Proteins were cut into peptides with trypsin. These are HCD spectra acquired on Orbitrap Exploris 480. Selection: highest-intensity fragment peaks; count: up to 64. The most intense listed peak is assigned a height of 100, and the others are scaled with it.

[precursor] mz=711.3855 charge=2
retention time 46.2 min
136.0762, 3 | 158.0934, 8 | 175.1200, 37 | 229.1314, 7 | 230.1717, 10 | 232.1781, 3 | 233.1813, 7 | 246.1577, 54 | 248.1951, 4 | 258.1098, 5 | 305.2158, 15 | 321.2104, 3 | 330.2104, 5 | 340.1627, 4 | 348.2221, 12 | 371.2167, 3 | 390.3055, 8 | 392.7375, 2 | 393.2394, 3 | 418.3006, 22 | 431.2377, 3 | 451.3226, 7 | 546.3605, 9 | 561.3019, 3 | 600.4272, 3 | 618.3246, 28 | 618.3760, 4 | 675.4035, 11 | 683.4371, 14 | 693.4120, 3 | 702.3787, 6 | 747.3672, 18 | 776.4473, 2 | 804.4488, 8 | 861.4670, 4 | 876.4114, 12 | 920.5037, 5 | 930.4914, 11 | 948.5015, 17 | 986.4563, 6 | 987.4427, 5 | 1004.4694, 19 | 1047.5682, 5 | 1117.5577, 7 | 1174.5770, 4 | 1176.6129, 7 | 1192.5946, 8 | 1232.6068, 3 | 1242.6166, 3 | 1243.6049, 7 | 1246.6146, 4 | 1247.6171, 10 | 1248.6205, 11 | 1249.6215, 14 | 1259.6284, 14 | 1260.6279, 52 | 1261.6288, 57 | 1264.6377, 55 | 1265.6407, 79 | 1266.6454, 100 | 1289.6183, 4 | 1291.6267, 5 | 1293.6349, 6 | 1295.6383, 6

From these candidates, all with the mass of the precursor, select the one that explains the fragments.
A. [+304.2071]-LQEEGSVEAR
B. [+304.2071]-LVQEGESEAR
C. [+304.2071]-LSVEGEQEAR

Answer: A

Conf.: 99%
Interpreted peaks:
- y2, 246.16
- y1, 175.12
- y6, 618.32
- b1, 418.30
- y9, 1004.47
- y7, 747.37
- b6, 948.50
- cleaved tag, 305.22
- y8, 876.41
- b6-18, 930.49
- b3, 675.40
- b2, 546.36
- a1, 390.31
- y1-17, 158.09
- b4, 804.45
- y2-17, 229.13
- b8, 1176.61
- p-18(2+), 702.38
- y9-18, 986.46
- b7, 1047.57
- a6, 920.50
- y9-17, 987.44
- b5, 861.47
- y5, 561.30
- a4, 776.45